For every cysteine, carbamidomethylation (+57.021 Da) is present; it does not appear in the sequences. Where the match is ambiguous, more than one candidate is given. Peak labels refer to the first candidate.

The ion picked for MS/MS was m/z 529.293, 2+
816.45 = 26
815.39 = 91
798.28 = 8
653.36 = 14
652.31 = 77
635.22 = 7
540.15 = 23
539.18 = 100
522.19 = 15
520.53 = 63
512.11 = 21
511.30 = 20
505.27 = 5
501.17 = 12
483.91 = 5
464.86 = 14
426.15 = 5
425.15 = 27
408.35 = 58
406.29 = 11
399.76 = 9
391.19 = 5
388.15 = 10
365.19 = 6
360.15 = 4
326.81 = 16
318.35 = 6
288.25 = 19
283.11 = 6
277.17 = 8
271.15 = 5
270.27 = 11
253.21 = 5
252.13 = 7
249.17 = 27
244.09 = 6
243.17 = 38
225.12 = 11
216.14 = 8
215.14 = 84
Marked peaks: y2 = 288.25, y3 = 425.15, y4 = 539.18, y5 = 652.31, y5(2+) = 326.81, y6 = 815.39, y6(2+) = 408.35, y7(2+) = 464.86, b2 = 243.17, b3 = 406.29, y4-17 = 522.19, y5-17 = 635.22, y6-17 = 798.28, b2-18 = 225.12, b3-18 = 388.15, b4-18 = 501.17, a2 = 215.14, y4(2+) or y2-18 = 270.27, precursor-18(2+) = 520.53, y3 iso1 = 426.15, y4 iso1 = 540.15, y5 iso1 = 653.36, y6 iso1 = 816.45
Best candidate: ELYINHLR, probability 99%
Modified residues: none; Monoisotopic mass: 1056.5716 Da; Intensity explained: 83%; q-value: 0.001

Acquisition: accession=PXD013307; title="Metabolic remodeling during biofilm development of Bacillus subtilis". Biological source: Bacillus subtilis subsp. subtilis NCIB 3610 = ATCC 6051 = DSM 10. Sample conditions: strain: NCIB 3610; material: pellicle biofilm cells; time: 28 h. Digestion enzyme: trypsin. Method used for fragmentation: HCD. Fragments were measured at unit resolution, so match them within 0.5 m/z.